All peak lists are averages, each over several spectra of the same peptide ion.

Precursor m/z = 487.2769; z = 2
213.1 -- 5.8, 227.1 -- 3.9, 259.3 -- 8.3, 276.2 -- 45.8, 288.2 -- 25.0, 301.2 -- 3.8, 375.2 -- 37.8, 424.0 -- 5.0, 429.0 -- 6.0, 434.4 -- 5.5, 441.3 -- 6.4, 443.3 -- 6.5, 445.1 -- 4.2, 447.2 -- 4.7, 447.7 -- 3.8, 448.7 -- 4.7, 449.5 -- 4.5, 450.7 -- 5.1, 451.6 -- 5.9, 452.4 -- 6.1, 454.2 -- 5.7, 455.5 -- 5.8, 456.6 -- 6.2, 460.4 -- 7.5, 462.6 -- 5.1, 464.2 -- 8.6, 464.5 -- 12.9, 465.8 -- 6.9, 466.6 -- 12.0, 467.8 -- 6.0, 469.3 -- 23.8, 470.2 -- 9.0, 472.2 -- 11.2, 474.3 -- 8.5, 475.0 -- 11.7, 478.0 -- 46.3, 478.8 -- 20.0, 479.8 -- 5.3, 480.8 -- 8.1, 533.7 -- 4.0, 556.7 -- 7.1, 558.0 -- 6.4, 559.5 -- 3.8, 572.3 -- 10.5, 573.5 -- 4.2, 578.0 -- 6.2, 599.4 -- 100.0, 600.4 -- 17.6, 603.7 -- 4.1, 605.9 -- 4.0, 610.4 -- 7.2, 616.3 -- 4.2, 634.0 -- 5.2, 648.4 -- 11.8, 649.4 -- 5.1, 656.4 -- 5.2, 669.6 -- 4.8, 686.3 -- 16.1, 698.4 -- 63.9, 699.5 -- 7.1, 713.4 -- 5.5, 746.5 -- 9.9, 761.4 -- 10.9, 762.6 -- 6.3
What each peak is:
ion	m/z
y2	288.2
y5	599.4
y6	698.4
b2	276.2
b3	375.2
b4	472.2
b6	686.3
b4-H2O	454.2
prec-H2O^2	478.0
y5+i	600.4
y6+i	699.5
Hits: {"FQVPVDIR": "90%"}
Chemical formula: C45H72N12O12
Calculated mass: 972.5393 Da
Intensity explained: 50%
Bond coverage: 4 of 7
Source protein: Probable phosphatidylglycerophosphatase, mitochondrial (gep4, Q9Y7U3)
Protein positions: 45-52
Order taken from the database: F1-Q2, V5-D6, I7-R8

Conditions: Sampled organism(s): Schizosaccharomyces pombe. Peptide fragmentation: CID. Low-resolution MS/MS; allow 0.5 m/z on fragment masses.